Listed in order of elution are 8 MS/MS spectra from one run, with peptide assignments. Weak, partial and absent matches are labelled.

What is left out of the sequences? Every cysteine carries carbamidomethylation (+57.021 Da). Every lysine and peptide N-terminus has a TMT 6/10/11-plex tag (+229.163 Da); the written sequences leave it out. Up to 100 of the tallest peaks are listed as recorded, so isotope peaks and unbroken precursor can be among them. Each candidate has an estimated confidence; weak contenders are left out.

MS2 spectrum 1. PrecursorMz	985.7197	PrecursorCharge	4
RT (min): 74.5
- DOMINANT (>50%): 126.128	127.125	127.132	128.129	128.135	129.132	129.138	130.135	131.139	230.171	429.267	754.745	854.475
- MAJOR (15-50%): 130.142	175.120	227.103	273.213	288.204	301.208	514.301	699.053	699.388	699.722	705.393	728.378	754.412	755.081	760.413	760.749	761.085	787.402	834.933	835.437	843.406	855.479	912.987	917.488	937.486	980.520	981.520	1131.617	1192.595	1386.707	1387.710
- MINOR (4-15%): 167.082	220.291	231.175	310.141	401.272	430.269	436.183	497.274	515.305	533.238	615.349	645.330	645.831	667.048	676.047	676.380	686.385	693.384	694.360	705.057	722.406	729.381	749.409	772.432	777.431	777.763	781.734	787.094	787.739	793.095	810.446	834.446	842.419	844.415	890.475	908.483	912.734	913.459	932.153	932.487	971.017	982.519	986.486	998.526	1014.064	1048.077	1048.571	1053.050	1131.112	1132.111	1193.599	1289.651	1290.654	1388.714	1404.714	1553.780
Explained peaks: 175.120 y1 +R, 288.204 y2 +I, 514.301 y4 +PE, 615.349 y5 +T, 686.385 y6 +A, 854.475 y8 +PA, 301.208 b1 +A, 429.267 b2 +Q, 728.378 b5 +PSD, 842.419 b6 +N, 913.459 b7 +A, 777.431 b11^2, 834.446 b12^2 +N, 497.274 y4-17, 980.520 y10-98, 1192.595 y12-98, 1289.651 y13-98, 645.330 y13-98^2, 1386.707 y14-98, 273.213 a1, 401.272 a2, 310.141 internal PPD, 230.171 cleaved tag, 126.128 reporter ion, 127.125 reporter ion, 127.132 reporter ion, 128.129 reporter ion, 128.135 reporter ion, 129.132 reporter ion, 129.138 reporter ion, 130.135 reporter ion, 130.142 reporter ion, 131.139 reporter ion, 231.175 cleaved tag 13C, 430.269 b2 13C, 515.305 y4 13C, 645.831 y13-98^2 13C, 729.381 b5 13C, 855.479 y8 13C, 981.520 y10-98 13C, 982.519 y10-98 13C2, 1193.599 y12-98 13C, 1290.654 y13-98 13C, 1387.710 y14-98 13C, 1388.714 y14-98 13C2
Peptide: AQPSDNAPEKGNKS(+79.97)PS(+79.97)PPPDGS(+79.97)PAATPEIR
Est. probability: 85%
Not ruled out: something unlisted 15%
Error: +0.9 ppm
Explained intensity: 62%
Observed mass: 3938.850 Da

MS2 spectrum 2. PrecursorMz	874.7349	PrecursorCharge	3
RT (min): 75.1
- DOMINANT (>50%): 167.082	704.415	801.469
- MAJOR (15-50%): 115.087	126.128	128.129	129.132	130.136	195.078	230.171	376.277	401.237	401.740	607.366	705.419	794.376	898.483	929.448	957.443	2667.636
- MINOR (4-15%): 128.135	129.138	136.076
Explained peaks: 376.277 y1 +K, 607.366 y4 +SSG, 704.415 y5 +P, 801.469 y6 +P, 401.237 y6^2, 794.376 b6, 957.443 b7 +Y, 929.448 a7, 136.076 immonium Y, 230.171 cleaved tag, 126.128 reporter ion, 128.129 reporter ion, 128.135 reporter ion, 129.132 reporter ion, 129.138 reporter ion, 130.136 reporter ion, 401.740 y6^2 13C, 705.419 y5 13C
Peptide: STDSSSYPS(+79.97)PCASPSPPSSGK selected as M+1
Est. probability: 40%
Not ruled out: STDSSSYPSPCASPS(+79.97)PPSSGK selected as M+1 30%; STDSSSYPSPCAS(+79.97)PSPPSSGK selected as M+1 20%
These differ only in where the modification sits.
Observed mass: 2621.183 Da (M+1 peak)

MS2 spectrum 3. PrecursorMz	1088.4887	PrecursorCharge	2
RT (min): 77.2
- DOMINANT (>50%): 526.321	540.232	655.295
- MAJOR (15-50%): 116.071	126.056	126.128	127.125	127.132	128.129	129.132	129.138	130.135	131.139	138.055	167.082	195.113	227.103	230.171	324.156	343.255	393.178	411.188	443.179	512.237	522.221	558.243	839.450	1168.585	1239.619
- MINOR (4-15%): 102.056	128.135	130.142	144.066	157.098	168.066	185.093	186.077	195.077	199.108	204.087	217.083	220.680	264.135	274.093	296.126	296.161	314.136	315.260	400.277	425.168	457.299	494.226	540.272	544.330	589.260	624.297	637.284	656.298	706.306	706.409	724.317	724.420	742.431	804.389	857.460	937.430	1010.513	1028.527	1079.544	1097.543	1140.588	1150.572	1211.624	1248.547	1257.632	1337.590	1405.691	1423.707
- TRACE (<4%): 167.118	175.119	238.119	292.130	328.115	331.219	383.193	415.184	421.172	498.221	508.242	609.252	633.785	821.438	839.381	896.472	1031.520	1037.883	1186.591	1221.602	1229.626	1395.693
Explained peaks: 116.071 y1 +P, 558.243 y5, 655.295 y6 +P, 839.381 y8 +PS, 343.255 b1 +L, 400.277 b2 +G, 457.299 b3 +G, 544.330 b4 +S, 742.431 b6 +PT, 857.460 b7 +N(+0.98), 1028.527 b9 +GN, 1337.590 b12 +S(+79.97)AA, 227.103 y2-18, 314.136 y3-18, 443.179 y4-18, 540.232 y5-18, 637.284 y6-18, 724.317 y7-18, 526.321 b4-18, 724.420 b6-18, 839.450 b7-18, 896.472 b8-18, 1010.513 b9-18, 1097.543 b10-98, 1168.585 b11-98, 1248.547 b11-18, 1239.619 b12-98, 1423.707 b14-98, 315.260 a1, 157.098 internal SP-28, 167.082 internal SP-18, 167.118 internal PP-28, 185.093 internal SP, 195.113 internal PP, 199.108 internal PT, 217.083 internal TN(+0.98), 324.156 internal PPE, 411.188 internal SPPE, 508.242 internal PSPPE, 102.056 immonium E, 230.171 cleaved tag, 126.128 reporter ion, 127.125 reporter ion, 127.132 reporter ion, 128.129 reporter ion, 128.135 reporter ion, 129.132 reporter ion, 129.138 reporter ion, 130.135 reporter ion, 130.142 reporter ion, 131.139 reporter ion, 656.298 y6 13C
Peptide: LGGSPTN(+0.98)GNS(+79.97)AAPSPPESEP
Est. probability: 90%
Error: +2.6 ppm
Explained intensity: 71%
Observed mass: 2174.963 Da

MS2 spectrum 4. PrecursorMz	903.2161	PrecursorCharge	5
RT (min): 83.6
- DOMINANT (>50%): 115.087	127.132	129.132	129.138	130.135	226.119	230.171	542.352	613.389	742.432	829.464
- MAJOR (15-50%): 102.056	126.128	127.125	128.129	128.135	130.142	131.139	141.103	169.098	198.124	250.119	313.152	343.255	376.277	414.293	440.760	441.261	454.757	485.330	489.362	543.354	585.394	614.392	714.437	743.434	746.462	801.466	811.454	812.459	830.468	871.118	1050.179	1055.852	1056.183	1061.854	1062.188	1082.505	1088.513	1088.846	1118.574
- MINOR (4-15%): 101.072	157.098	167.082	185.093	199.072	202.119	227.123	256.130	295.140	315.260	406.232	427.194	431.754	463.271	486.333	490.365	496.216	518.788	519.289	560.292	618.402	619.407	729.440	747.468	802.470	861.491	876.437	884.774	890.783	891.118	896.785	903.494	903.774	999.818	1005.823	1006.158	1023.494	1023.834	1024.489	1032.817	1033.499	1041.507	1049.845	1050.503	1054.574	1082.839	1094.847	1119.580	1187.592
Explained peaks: 376.277 y1 +K, 489.362 y2 +L, 618.402 y3 +E, 746.462 y4 +Q, 861.491 y5 +D, 1118.574 y7 +PC, 343.255 b1 +L, 414.293 b2 +A, 485.330 b3 +A, 542.352 b4 +G, 613.389 b5 +A, 742.432 b6 +E, 829.464 b7 +S, 1054.574 b9 +PQ, 729.440 y4-17, 1187.592 y8-98, 811.454 b7-18, 315.260 a1, 585.394 a5, 714.437 a6, 801.466 a7, 141.103 internal PA-28, 157.098 internal SP-28, 167.082 internal SP-18, 169.098 internal PA, 185.093 internal SP, 198.124 internal PQ-28, 226.119 internal PQ, 256.130 internal SAP, 295.140 internal SPQ-18, 313.152 internal SPQ, 101.072 immonium Q, 102.056 immonium E, 230.171 cleaved tag, 126.128 reporter ion, 127.125 reporter ion, 127.132 reporter ion, 128.129 reporter ion, 128.135 reporter ion, 129.132 reporter ion, 129.138 reporter ion, 130.135 reporter ion, 130.142 reporter ion, 131.139 reporter ion, 227.123 internal PQ 13C, 486.333 b3 13C, 490.365 y2 13C, 543.354 b4 13C, 614.392 b5 13C, 619.407 y3 13C, 743.434 b6 13C, 747.468 y4 13C, 802.470 a7 13C, 812.459 b7-18 13C, 830.468 b7 13C, 1119.580 y7 13C
Peptide: LAAGAESPQPAS(+79.97)GNS(+79.97)PSEDDRSKSAPTS(+79.97)PCDQELK
Est. probability: 15%
Not ruled out: LAAGAESPQPASGNS(+79.97)PSEDDRSKS(+79.97)APTS(+79.97)PCDQELK 15%; LAAGAESPQPASGNS(+79.97)PSEDDRS(+79.97)KSAPTS(+79.97)PCDQELK 10%; LAAGAESPQPASGNS(+79.97)PS(+79.97)EDDRSKSAPTS(+79.97)PCDQELK 10%; something unlisted 50%
These differ only in where the modification sits.
Observed mass: 4511.044 Da

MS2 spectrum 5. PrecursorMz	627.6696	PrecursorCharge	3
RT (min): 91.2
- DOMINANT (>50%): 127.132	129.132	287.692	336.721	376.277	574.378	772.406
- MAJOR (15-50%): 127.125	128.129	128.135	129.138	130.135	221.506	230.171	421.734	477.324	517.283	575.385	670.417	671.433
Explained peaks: 376.277 y1 +K, 477.324 y2 +T, 574.378 y3 +P, 287.692 y3^2, 671.433 y4 +P, 517.283 b3 +TAD, 772.406 b6-98, 230.171 cleaved tag, 127.125 reporter ion, 127.132 reporter ion, 128.129 reporter ion, 128.135 reporter ion, 129.132 reporter ion, 129.138 reporter ion, 130.135 reporter ion, 575.385 y3 13C
Peptide: TADSVS(+79.97)PLEPPTK selected as M+1
Est. probability: 75%
Not ruled out: TADS(+79.97)VSPLEPPTK selected as M+1 20%
These differ only in where the modification sits.
Observed mass: 1879.987 Da (M+1 peak)

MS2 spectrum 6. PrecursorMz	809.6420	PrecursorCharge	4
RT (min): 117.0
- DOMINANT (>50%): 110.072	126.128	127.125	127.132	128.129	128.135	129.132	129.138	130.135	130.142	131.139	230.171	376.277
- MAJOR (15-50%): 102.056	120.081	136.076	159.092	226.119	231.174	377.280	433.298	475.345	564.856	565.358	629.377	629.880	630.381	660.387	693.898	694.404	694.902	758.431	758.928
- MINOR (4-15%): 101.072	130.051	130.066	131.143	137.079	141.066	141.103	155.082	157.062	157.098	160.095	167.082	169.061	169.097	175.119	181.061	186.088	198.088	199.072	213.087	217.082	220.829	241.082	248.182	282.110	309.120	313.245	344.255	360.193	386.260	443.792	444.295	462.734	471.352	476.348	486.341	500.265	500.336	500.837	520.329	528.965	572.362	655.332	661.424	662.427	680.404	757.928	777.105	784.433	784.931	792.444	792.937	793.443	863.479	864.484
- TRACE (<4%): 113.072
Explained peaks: 376.277 y1 +K, 475.345 y2 +V, 661.424 y3 +W, 863.479 y5 +SD, 443.792 b4^2, 500.336 b5^2 +L, 564.856 b6^2 +E, 629.377 b7^2 +E, 693.898 b8^2 +E, 757.928 b9^2 +Q, 792.444 b10-98^2, 101.072 immonium Q, 102.056 immonium E, 136.076 immonium Y, 159.092 immonium W, 230.171 cleaved tag, 126.128 reporter ion, 127.125 reporter ion, 127.132 reporter ion, 128.129 reporter ion, 128.135 reporter ion, 129.132 reporter ion, 129.138 reporter ion, 130.135 reporter ion, 130.142 reporter ion, 131.139 reporter ion, 131.143 reporter ion, 137.079 immonium Y 13C, 160.095 immonium W 13C, 231.174 cleaved tag 13C, 377.280 y1 13C, 444.295 b4^2 13C, 476.348 y2 13C, 500.837 b5^2 13C, 565.358 b6^2 13C, 629.880 b7^2 13C, 630.381 b7^2 13C2, 662.427 y3 13C, 694.404 b8^2 13C, 694.902 b8^2 13C2, 758.431 b9^2 13C, 758.928 b9^2 13C2, 864.484 y5 13C
Peptide: KVAELEEEQS(+79.97)QGS(+79.97)SSYSDWVK selected as M+2
Est. probability: 15%
Not ruled out: KVAELEEEQS(+79.97)QGSS(+79.97)SYSDWVK selected as M+2 15%; KVAELEEEQS(+79.97)QGSSSY(+79.97)SDWVK selected as M+2 10%; KVAELEEEQS(+79.97)QGSSS(+79.97)YSDWVK selected as M+2 10%; something unlisted 50%
These differ only in where the modification sits.
Observed mass: 3234.539 Da (M+2 peak)

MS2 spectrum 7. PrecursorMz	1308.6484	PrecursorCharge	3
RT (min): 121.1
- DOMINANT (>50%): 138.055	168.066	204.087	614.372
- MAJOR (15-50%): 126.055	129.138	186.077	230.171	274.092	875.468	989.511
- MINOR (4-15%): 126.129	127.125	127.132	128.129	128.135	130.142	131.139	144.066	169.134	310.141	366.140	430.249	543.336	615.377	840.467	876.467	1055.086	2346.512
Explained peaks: 875.468 y6, 989.511 y7 +N, 430.249 b2 +AE, 543.336 b3 +L, 614.372 b4 +A, 840.467 b6 +PE, 230.171 cleaved tag, 126.129 reporter ion, 127.125 reporter ion, 127.132 reporter ion, 128.129 reporter ion, 128.135 reporter ion, 129.138 reporter ion, 130.142 reporter ion, 131.139 reporter ion, 615.377 b4 13C, 876.467 y6 13C
Peptide: AELAPETTET(+79.97)PVETPETVQATDLSLNPEEGSK selected as M+2
Est. probability: 25%
Not ruled out: AELAPETTETPVET(+79.97)PETVQATDLSLNPEEGSK selected as M+2 10%; AELAPETT(+79.97)ETPVETPETVQATDLSLNPEEGSK selected as M+2 5%; AELAPET(+79.97)TETPVETPETVQATDLSLNPEEGSK selected as M+2 5%; something unlisted 55%
These differ only in where the modification sits.
Observed mass: 3922.923 Da (M+2 peak)

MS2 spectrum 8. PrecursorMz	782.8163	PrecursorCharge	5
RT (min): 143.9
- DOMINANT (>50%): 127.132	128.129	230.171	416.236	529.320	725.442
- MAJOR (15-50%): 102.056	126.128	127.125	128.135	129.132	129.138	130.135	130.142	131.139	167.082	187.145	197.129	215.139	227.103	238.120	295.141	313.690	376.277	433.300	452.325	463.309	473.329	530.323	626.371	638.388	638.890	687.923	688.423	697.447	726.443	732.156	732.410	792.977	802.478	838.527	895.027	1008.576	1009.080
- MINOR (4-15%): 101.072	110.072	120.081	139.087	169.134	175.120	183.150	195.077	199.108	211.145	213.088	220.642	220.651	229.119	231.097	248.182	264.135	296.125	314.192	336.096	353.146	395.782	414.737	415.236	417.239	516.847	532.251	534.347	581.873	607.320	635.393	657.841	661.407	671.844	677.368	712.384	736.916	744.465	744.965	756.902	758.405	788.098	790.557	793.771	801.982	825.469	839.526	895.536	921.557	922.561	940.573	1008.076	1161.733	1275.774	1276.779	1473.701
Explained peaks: 376.277 y1 +K, 433.300 y2 +G, 790.557 y3 +K, 395.782 y3^2, 452.325 y4^2 +L, 516.847 y5^2 +E, 1161.733 y6 +E, 1275.774 y7 +N, 638.388 y7^2, 687.923 y8^2 +V, 744.465 y9^2 +L, 801.982 y10^2 +D, 895.027 y12^2 +SV, 1008.076 y14^2 +PE, 416.236 b2 +AD, 529.320 b3 +L, 626.371 b4 +P, 725.442 b5 +V, 838.527 b6 +I, 792.977 y10-18^2, 921.557 b7-18, 697.447 a5, 169.134 internal PV-28, 183.150 internal LP-28, 187.145 internal IT-28, 197.129 internal PV, 199.108 internal PE-28, 211.145 internal LP, 213.088 internal DP, 215.139 internal IT, 227.103 internal PE, 229.119 internal DL, 336.096 internal PAS(+79.97), 101.072 immonium Q, 102.056 immonium E, 230.171 cleaved tag, 126.128 reporter ion, 127.125 reporter ion, 127.132 reporter ion, 128.129 reporter ion, 128.135 reporter ion, 129.132 reporter ion, 129.138 reporter ion, 130.135 reporter ion, 130.142 reporter ion, 131.139 reporter ion, 417.239 b2 13C, 530.323 b3 13C, 638.890 y7^2 13C, 688.423 y8^2 13C, 726.443 b5 13C, 744.965 y9^2 13C, 802.478 y10^2 13C, 839.526 b6 13C, 895.536 y12^2 13C, 922.561 b7-18 13C, 1008.576 y14^2 13C, 1009.080 y14^2 13C2, 1276.779 y7 13C
Peptide: ADLPVITIDPAS(+79.97)PQS(+79.97)PESVDLVNEELKGK selected as M+1
Est. probability: 45%
Not ruled out: ADLPVIT(+79.97)IDPAS(+79.97)PQSPESVDLVNEELKGK selected as M+1 25%; ADLPVIT(+79.97)IDPASPQS(+79.97)PESVDLVNEELKGK selected as M+1 25%
These differ only in where the modification sits.
Observed mass: 3909.045 Da (M+1 peak)

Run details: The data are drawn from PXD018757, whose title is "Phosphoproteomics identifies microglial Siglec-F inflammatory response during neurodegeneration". The sample was obtained from Mus musculus. Digestion: trypsin. Peptides were fragmented with HCD.